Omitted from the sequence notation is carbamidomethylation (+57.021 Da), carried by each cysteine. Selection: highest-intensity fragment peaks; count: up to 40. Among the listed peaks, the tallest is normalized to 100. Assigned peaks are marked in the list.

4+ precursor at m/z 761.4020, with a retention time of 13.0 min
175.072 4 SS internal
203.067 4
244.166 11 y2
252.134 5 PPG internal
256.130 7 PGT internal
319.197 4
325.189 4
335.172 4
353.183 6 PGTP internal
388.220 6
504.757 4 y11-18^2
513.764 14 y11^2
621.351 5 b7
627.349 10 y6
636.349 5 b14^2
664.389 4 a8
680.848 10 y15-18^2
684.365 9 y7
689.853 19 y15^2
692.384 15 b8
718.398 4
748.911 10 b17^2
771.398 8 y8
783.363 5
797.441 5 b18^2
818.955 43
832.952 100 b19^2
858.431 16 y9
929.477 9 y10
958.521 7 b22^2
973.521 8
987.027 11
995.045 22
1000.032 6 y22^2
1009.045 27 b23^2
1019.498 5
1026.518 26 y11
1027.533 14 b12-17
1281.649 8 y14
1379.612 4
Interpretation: ARPGAPAAPGTPARPGAPAPPGTPASSGPSAQPK - 0.90
Mods: none
Formula: C132H212N42O41
Precursor mass error: -0.2 ppm
Share of listed intensity explained: 75%
Backbone bonds with an ion: 16 of 33
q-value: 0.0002

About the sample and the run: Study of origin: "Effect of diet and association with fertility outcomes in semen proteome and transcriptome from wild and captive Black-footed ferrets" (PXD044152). The sample was sourced from Mustela nigripes. Peptides were produced with trypsin as the protease.